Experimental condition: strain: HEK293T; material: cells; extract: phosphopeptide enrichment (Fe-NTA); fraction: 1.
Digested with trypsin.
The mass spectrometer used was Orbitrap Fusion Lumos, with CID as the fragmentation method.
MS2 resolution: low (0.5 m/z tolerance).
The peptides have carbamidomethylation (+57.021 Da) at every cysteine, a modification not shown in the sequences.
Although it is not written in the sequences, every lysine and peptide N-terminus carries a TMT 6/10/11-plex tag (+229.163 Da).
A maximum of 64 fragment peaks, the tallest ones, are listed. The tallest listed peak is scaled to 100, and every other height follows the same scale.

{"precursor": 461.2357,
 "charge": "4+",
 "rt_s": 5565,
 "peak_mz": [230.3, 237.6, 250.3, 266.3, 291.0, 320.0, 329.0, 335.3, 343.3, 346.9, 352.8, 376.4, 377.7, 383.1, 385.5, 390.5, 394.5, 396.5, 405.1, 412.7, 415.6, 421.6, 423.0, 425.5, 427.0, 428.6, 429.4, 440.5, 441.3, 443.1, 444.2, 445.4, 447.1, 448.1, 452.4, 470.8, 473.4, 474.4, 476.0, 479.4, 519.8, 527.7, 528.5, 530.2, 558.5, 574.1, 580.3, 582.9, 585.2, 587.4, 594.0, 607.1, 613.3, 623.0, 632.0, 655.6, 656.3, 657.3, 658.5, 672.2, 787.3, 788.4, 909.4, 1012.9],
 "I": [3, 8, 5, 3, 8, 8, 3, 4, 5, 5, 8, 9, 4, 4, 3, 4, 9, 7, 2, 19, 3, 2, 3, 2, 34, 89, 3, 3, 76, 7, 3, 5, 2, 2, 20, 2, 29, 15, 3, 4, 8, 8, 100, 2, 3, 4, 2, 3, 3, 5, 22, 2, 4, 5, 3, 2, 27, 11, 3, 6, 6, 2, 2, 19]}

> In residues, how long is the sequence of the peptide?
A total of 12 residues.

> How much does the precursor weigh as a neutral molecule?
1840.914 Da, where the mass equals 4 times (m/z − 1.00728).

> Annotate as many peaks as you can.
y1 +K at 376.4; y3 +FG at 580.3; y7^2 at 528.5; y8^2 +M at 594.0; b1 +I at 343.3; b5 at 787.3; b5^2 at 394.5; y7-H3PO4^2 at 479.4; b9-H3PO4^2 at 582.9; b4 or b10-H3PO4^2 at 656.3; b5+i at 788.4

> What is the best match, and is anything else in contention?
IPSEMPS[Phospho]PNFGK (prob. 99%)

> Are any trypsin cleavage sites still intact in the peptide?
The peptide contains none.